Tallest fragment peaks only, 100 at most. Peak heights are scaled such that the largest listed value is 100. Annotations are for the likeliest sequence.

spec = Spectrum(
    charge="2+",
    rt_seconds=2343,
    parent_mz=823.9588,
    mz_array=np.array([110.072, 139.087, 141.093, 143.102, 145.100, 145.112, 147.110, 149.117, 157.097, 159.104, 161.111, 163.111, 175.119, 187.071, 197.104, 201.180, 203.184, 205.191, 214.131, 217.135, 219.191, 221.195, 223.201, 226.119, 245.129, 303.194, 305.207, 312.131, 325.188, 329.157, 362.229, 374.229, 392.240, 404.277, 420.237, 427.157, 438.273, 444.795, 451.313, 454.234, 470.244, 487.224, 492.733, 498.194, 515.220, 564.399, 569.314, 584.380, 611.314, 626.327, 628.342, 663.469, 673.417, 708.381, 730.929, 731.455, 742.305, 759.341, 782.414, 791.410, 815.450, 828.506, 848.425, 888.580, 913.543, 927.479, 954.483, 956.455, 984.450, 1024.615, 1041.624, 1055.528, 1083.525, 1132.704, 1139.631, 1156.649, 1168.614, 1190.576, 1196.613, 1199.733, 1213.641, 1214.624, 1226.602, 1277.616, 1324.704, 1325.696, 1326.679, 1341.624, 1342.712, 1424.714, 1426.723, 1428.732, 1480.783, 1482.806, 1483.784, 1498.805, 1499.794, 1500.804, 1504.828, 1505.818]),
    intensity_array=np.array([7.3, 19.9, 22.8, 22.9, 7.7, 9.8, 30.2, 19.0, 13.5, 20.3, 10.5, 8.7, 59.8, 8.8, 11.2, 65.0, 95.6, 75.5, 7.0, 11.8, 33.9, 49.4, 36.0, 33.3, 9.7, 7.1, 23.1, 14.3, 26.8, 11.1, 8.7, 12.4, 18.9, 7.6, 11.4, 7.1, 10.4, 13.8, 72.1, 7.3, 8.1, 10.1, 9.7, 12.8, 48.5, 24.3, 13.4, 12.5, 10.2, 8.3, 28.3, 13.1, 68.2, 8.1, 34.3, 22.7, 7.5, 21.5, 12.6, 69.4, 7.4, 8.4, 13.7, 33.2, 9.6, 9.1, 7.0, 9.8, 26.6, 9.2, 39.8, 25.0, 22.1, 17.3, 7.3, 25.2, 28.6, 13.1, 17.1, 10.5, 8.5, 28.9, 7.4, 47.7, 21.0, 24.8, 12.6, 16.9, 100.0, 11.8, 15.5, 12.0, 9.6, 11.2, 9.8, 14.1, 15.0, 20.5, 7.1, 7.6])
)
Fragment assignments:
* 187.071 = b2+
* 325.188 = int. PQV
* 329.157 = int. DGR
* 438.273 = int. PQVI
* 451.313 = y1+
* 487.224 = a5+
* 492.733 = b9++
* 498.194 = b5-NH3+
* 515.220 = b5+
* 564.399 = y2+
* 663.469 = y3+
* 673.417 = y9++
* 730.929 = y10++
* 759.341 = b7+
* 815.450 = prec-NH3++
* 888.580 = y5+
* 956.455 = a9+
* 984.450 = b9+
* 1055.528 = a10+
* 1083.525 = b10+
* 1132.704 = y7+
* 1168.614 = a11+
* 1196.613 = b11+
Top hit: ADDGRPFPQVIK(itraq8)
Confidence in the match: 99%
PTMs: an iTRAQ 8-plex tag on K12
Formula: C67[13C]7H119N20[15N]O21
Calculated monoisotopic mass: 1645.9095 Da
Precursor error: -3.9 ppm
Share of listed intensity explained: 26%
Bond coverage: 7 of 11
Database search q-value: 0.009

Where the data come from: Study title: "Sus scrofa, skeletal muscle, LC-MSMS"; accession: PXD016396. The sample was taken from Sus scrofa domesticus. The sample: run type: fraction series; strain: Duroc x Landrace x Large White crossbred; material: longissimus dorsi skeletal muscle; multiplexed diets: control (1.31% lysine), lysine deficiency (0.83% lysine), lysine rescue, pooled reference; fraction: 14. Enzyme: trypsin. Note that the data were acquired on Orbitrap Fusion with HCD fragmentation.